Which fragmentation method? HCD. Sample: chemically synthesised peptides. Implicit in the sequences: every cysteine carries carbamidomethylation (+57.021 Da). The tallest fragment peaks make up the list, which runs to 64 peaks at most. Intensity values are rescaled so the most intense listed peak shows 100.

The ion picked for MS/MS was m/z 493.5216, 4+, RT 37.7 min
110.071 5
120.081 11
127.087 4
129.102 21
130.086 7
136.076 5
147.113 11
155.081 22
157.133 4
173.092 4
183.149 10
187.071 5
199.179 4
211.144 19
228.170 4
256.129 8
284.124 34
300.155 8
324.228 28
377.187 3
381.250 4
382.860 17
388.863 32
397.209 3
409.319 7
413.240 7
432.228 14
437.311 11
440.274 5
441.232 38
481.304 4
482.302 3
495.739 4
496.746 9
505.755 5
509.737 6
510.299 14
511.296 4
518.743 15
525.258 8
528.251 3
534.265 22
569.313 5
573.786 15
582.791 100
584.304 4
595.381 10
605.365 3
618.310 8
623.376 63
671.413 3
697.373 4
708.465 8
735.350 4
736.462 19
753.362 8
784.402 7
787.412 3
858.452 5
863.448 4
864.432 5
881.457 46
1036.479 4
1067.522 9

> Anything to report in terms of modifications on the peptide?
Nope.

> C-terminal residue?
Lysine, i.e. K.

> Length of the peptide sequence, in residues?
Number of residues: 18.

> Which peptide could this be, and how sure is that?
PLLIGELAPGEPSQERHK
Certainty: very strong, 99%
Alternative assignments: nothing close

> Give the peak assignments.
147.113: y1+
440.274: y3+
569.313: y4+
697.373: y5+
784.402: y6+
881.457: y7+
441.232: y7++
505.755: y8++
1067.522: y9+
534.265: y9++
582.791: y10++
388.863: y10+++
618.310: y11++
211.144: b2+
324.228: b3+
437.311: b4+
623.376: b6+
736.462: b7+
129.102: y1-H2O+
130.086: y1-NH3+
863.448: y7-H2O+
864.432: y7-NH3+
432.228: y7-H2O++
496.746: y8-H2O++
525.258: y9-H2O++
573.786: y10-H2O++
605.365: b6-H2O+
183.149: a2+
409.319: a4+
595.381: a6+
708.465: a7+
127.087: int. PG-CO
155.081: int. PG
187.071: int. GE
284.124: int. PGE
300.155: int. IGE
413.240: int. LIGE
735.350: int. PSQERH
110.071: imm H

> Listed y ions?
y1, y3, y4, y5, y6, y7, y8, y9, y10 and y11.

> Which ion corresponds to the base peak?
Peak at m/z 582.791, assigned y10++: the last 10 residues (PGEPSQERHK), charge 2+.

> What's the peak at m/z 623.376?
The peak at m/z 623.376 belongs to b6+, i.e. the first 6 residues (PLLIGE), charge 1+.

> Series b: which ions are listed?
b2, b3, b4, b6 and b7.